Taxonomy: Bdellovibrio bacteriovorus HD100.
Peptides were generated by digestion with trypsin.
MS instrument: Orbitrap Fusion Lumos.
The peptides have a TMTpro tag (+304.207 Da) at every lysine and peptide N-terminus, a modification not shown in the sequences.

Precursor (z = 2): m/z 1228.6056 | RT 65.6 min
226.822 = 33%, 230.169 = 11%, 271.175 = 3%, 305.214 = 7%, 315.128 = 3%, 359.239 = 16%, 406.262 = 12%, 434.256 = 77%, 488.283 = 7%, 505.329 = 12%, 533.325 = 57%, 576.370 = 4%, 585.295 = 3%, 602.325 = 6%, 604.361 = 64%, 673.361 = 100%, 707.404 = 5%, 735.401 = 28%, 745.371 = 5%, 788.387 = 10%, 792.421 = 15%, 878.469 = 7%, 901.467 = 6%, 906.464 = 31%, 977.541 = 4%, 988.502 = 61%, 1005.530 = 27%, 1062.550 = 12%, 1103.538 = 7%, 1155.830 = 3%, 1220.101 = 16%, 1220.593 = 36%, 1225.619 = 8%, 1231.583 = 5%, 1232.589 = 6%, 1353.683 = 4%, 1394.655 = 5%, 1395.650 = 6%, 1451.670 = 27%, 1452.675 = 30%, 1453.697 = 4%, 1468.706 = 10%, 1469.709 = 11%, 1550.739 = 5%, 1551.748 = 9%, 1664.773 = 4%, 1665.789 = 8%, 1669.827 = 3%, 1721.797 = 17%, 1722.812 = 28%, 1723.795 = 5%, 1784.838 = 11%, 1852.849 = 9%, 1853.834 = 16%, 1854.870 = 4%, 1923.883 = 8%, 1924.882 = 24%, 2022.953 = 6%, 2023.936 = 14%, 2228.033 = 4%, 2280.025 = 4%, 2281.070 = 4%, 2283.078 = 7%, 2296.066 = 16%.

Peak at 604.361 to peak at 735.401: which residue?
The step is 131.040; methionine (M) has residue mass 131.040 and matches it.

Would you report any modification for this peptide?
No.

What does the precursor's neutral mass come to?
2455.197 Da, found by subtracting 1.00728 from the m/z and multiplying the difference by 2.

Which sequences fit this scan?
EVAMGNVGYQDSLDANEAIR
Conf.: confident

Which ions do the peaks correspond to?
359.239: y3, 488.283: y4, 602.325: y5, 673.361: y6, 788.387: y7, 901.467: y8, 988.502: y9, 1103.538: y10, 1231.583: y11, 1394.655: y12, 1451.670: y13, 1550.739: y14, 1664.773: y15, 1721.797: y16, 1852.849: y17, 1923.883: y18, 2022.953: y19, 434.256: b1, 533.325: b2, 604.361: b3, 735.401: b4, 792.421: b5, 906.464: b6, 1005.530: b7, 1062.550: b8, 1225.619: b9, 1353.683: b10, 1468.706: b11, 1854.870: b15, 271.175: y2-NH3, 585.295: y5-NH3, 406.262: a1, 505.329: a2, 576.370: a3, 707.404: a4, 878.469: a6, 977.541: a7, 1220.101: prec-NH3²⁺, 315.128: int ANE, 305.214: intact tag, 1220.593: prec-NH3²⁺ iso1, 1232.589: y11 iso1, 1395.650: y12 iso1, 1452.675: y13 iso1, 1469.709: b11 iso1, 1551.748: y14 iso1, 1722.812: y16 iso1

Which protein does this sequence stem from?
DNA-directed RNA polymerase subunit omega (rpoZ, Q6MMQ7), residues 52 to 71.

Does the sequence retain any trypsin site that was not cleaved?
Zero missed sites.